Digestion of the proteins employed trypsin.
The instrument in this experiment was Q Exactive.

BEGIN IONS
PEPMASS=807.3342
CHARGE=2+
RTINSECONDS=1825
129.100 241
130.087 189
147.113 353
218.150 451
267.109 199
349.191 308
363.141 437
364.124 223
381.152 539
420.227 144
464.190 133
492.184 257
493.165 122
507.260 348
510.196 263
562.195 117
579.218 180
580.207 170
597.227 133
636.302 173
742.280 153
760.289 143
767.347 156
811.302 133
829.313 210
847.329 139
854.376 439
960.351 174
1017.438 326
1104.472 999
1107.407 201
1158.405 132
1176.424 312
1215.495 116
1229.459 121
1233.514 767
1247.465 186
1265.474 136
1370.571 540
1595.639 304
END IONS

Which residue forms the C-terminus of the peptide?
K (lysine).

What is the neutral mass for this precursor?
1612.654 Da, i.e. (m/z − 1.00728) × 2.

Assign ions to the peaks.
* 147.113 = y1
* 218.150 = y2
* 349.191 = y3
* 420.227 = y4
* 507.260 = y5
* 636.302 = y6
* 767.347 = y7
* 854.376 = y8
* 1017.438 = y9
* 1104.472 = y10
* 1233.514 = y11
* 1370.571 = y12
* 381.152 = b3
* 510.196 = b4
* 597.227 = b5
* 760.289 = b6
* 847.329 = b7
* 1107.407 = b9
* 1265.474 = b11
* 130.087 = y1-NH3
* 1215.495 = y11-H2O
* 363.141 = b3-H2O
* 364.124 = b3-NH3
* 492.184 = b4-H2O
* 493.165 = b4-NH3
* 579.218 = b5-H2O
* 742.280 = b6-H2O
* 829.313 = b7-H2O
* 960.351 = b8-H2O
* 1176.424 = b10-H2O
* 1247.465 = b11-H2O
* 267.109 = int. HE

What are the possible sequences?
ENHESYSMESAMAK
Assignment confidence: firm

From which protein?
Cyclohex-1-ene-1-carbonyl-CoA dehydrogenase (FUT82_13575, A0A0B7GZ80, Treponema phagedenis), residues 307 to 320.

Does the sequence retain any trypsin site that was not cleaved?
Zero.